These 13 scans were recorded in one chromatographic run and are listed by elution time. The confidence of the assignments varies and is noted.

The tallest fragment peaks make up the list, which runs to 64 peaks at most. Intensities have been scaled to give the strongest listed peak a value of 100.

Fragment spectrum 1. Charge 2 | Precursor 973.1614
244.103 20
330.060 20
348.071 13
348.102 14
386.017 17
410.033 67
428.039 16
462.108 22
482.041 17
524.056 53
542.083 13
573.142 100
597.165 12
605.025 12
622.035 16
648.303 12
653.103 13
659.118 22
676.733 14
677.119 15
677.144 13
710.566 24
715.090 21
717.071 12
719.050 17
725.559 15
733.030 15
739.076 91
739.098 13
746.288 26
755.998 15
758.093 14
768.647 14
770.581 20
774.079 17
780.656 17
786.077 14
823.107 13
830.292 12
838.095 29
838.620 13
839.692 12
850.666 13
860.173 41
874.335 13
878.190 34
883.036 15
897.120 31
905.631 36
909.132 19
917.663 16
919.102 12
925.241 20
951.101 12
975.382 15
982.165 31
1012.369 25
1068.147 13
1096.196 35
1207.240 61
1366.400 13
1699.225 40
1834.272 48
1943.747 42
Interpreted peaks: none made
Candidates: unassigned
Neutral mass: 1944.308 Da

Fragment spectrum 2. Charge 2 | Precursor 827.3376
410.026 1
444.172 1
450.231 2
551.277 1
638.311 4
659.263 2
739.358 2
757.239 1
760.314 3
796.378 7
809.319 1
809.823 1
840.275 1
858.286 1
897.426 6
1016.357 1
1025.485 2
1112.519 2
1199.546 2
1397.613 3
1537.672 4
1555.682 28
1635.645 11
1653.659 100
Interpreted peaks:
450.231: y4
551.277: y5 +T
638.311: y6 +S
739.358: y7 +T
796.378: y8 +G
897.426: y9 +T
1025.485: y10 +Q
1112.519: y11 +S
1199.546: y12 +S
757.239: b7
858.286: b8 +T
1016.357: b10 +GT
1397.613: y14-H3PO4
444.172: b5-H3PO4
659.263: b7-H3PO4
760.314: b8-H3PO4
840.275: b8-H2O
1653.659: precursor
Candidates: {"TGS[Phospho]ESSQTGTSTTSSR": "70%", "T[Phospho]GSESSQTGTSTTSSR": "20%", "TGSES[Phospho]SQTGTSTTSSR": "5%"}
Neutral mass: 1652.661 Da

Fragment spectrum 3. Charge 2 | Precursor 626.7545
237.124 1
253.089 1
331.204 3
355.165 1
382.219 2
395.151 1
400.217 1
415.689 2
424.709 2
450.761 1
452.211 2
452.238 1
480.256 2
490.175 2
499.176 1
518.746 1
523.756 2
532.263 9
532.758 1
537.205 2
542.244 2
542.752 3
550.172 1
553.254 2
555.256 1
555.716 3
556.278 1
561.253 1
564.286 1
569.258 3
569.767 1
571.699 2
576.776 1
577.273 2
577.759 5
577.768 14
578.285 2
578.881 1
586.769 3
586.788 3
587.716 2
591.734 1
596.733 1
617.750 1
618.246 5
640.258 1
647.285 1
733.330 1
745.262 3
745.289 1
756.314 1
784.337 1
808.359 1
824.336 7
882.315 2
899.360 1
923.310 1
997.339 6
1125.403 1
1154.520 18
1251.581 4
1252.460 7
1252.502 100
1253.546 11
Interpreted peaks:
745.262: y6
882.315: y7 +H
997.339: y8 +D
499.176: y8++
555.716: y9++ +L
400.217: y4-H3PO4
647.285: y6-H3PO4
784.337: y7-H3PO4
899.360: y8-H3PO4
490.175: y8-H2O++
542.244: y10-H3PO4++
577.273: b6-H2O
824.336: b8-H3PO4
577.768: precursor-H3PO4++
617.750: precursor-H2O++
618.246: precursor-NH3++
1252.502: precursor
Candidates: {"AALDHSC[Carbamidomethyl]S[Phospho]PSK": "70%", "AALDHSC[Carbamidomethyl]SPS[Phospho]K": "15%", "AALDHS[Phospho]C[Carbamidomethyl]SPSK": "10%"}
Neutral mass: 1251.494 Da

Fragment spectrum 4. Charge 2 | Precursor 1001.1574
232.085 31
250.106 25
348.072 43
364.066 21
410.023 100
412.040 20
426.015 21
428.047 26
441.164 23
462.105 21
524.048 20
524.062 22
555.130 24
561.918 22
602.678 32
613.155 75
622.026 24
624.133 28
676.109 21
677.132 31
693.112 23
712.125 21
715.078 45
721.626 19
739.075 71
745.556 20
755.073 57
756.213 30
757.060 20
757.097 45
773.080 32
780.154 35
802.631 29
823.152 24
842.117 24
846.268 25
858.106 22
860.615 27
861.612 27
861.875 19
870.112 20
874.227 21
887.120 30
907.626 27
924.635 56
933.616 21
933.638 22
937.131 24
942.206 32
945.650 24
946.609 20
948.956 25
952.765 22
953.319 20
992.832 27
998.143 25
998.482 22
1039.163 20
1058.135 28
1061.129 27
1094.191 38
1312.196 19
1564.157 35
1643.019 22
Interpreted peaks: none made
Candidates: unknown
Neutral mass: 2000.300 Da

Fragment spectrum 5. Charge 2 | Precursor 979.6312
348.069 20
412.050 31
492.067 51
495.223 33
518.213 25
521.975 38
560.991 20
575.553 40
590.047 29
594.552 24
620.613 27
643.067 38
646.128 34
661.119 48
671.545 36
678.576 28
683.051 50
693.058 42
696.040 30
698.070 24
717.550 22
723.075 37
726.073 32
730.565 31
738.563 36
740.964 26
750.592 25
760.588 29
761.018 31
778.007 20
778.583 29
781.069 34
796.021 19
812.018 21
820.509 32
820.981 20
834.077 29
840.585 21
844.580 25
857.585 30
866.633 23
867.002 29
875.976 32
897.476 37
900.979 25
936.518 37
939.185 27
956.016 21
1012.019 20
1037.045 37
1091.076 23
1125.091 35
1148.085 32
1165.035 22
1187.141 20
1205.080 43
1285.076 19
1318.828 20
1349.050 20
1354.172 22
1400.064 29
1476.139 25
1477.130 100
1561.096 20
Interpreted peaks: none made
Candidates: no reliable match
Neutral mass: 1957.248 Da

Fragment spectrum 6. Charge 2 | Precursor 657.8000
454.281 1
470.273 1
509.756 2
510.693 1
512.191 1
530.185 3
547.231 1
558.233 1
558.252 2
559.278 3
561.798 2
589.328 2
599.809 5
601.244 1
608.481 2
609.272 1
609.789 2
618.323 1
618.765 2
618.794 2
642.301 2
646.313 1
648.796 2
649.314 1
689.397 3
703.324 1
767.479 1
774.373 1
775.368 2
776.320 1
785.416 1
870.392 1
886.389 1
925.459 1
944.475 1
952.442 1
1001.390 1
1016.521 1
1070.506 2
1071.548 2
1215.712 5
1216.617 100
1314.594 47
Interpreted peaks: none made
Candidates: unknown
Neutral mass: 1313.585 Da

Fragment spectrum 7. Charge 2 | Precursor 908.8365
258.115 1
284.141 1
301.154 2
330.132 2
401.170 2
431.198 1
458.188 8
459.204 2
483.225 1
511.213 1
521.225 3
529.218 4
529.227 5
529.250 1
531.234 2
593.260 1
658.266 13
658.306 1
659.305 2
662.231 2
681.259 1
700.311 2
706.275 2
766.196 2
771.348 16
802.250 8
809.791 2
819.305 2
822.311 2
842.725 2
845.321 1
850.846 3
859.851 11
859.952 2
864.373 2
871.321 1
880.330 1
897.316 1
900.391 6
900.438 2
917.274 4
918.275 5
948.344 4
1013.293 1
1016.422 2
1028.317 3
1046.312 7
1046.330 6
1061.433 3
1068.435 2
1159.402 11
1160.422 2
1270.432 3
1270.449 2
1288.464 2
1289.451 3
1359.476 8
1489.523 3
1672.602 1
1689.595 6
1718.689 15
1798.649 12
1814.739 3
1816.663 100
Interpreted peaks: none made
Candidates: unidentified
Neutral mass: 1815.658 Da

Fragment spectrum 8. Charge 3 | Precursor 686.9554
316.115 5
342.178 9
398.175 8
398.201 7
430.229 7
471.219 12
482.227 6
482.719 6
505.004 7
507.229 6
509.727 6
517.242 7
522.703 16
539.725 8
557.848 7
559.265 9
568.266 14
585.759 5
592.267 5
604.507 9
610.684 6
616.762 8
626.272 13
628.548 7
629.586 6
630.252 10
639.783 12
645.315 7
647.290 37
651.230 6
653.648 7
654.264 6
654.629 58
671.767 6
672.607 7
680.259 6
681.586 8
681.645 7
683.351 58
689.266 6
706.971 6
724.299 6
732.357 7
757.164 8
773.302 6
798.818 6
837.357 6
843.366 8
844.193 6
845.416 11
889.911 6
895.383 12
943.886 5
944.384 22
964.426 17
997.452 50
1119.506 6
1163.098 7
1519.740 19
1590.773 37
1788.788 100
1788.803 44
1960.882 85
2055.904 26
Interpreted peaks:
683.351: y6
342.178: y6++
997.452: y9 +PGC[Carbamidomethyl]
943.886: y17++
1788.788: y17-H3PO4
964.426: b10-H3PO4
482.719: b10-H3PO4++
522.703: b10-H2O++
Candidates: {"ATPGHTGC[Carbamidomethyl]LS[Phospho]PGC[Carbamidomethyl]PDQPAR": "45%", "ATPGHT[Phospho]GC[Carbamidomethyl]LSPGC[Carbamidomethyl]PDQPAR": "10%", "AT[Phospho]PGHTGC[Carbamidomethyl]LSPGC[Carbamidomethyl]PDQPAR": "5%"}
Neutral mass: 2057.844 Da

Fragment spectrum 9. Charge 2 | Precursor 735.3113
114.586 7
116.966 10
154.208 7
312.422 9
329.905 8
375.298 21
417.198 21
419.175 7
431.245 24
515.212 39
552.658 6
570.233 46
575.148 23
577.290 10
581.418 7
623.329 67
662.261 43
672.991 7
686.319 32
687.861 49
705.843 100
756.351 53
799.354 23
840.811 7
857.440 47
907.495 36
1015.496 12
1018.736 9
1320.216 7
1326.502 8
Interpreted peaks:
419.175: b3 +DRM[Oxidation]
756.351: b6 +TVH
662.261: b11++
686.319: precursor-H3PO4++
Candidates: {"DRM[Oxidation]TVHS[Phospho]GQTNK": "20%", "DRM[Oxidation]TVHSGQT[Phospho]NK": "10%"}
Neutral mass: 1468.608 Da

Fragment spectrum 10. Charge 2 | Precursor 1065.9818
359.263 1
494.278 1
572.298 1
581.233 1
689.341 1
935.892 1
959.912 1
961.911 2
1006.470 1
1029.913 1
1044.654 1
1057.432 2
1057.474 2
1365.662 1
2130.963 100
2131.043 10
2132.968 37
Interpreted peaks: none made
Candidates: unknown
Neutral mass: 2129.949 Da

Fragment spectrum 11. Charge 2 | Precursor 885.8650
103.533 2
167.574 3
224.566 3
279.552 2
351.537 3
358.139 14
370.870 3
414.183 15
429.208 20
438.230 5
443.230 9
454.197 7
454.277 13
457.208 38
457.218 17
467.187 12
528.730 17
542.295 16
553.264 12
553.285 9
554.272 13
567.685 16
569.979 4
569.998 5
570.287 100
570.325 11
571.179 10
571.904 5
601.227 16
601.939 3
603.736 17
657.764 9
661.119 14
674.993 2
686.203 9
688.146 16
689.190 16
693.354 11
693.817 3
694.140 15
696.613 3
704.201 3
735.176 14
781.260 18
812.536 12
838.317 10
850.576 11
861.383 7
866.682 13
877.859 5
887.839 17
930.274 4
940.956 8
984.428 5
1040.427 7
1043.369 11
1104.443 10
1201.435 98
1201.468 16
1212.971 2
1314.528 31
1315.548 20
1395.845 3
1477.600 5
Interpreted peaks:
1201.435: y9
601.227: y9++
1314.528: y10 +I
657.764: y10++
358.139: b4
457.208: b5 +V
570.287: b6 +I
553.264: b6-NH3
429.208: a5
542.295: a6
571.179: int PY[Phospho]ET
Candidates: {"GDNAVIPY[Phospho]ETDEDPR": "60%"}
Neutral mass: 1769.715 Da

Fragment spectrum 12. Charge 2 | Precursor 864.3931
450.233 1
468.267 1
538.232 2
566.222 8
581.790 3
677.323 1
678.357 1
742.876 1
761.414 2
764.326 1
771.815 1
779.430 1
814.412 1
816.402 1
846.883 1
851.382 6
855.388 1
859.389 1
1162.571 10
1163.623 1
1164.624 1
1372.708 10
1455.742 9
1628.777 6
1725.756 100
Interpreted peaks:
677.323: y6
851.382: y8 +SS
1162.571: y11 +PTI
581.790: y11++
1372.708: y13 +PL
566.222: b5
764.326: b7 +PT
1455.742: y14-H3PO4
779.430: b8-H3PO4
859.389: b8-H2O
538.232: a5
855.388: precursor-H2O++
Candidates: {"SST[Phospho]PLPTISSSAENTR": "70%", "S[Phospho]STPLPTISSSAENTR": "15%", "SS[Phospho]TPLPTISSSAENTR": "5%"}
Neutral mass: 1726.772 Da

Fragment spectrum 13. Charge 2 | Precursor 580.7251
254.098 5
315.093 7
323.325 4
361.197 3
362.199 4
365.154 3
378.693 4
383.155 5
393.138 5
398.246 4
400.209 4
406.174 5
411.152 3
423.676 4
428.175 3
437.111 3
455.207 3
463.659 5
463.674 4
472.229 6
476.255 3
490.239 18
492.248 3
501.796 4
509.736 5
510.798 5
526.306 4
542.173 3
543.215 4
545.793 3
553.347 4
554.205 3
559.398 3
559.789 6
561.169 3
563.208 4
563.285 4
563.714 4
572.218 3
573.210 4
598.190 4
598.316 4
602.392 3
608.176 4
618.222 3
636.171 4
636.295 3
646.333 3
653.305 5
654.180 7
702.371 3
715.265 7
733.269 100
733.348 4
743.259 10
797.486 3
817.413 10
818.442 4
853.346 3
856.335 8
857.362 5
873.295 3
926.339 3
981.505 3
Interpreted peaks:
455.207: y3 +IS[Phospho]R
733.269: y5 +PT[Phospho]
428.175: b3 +YYT
715.265: y5-H2O
572.218: precursor-NH3++
Candidates: {"YYTPT[Phospho]IS[Phospho]R": "30%", "YYT[Phospho]PTIS[Phospho]R": "15%"}
Neutral mass: 1159.436 Da

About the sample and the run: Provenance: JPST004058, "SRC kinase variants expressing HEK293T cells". The material is from Homo sapiens. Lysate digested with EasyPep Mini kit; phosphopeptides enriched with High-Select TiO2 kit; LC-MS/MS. Sample conditions: strain: HEK293T; material: cell lysate; extract: TiO2 phosphopeptide enrichment. Digestion of the proteins employed trypsin.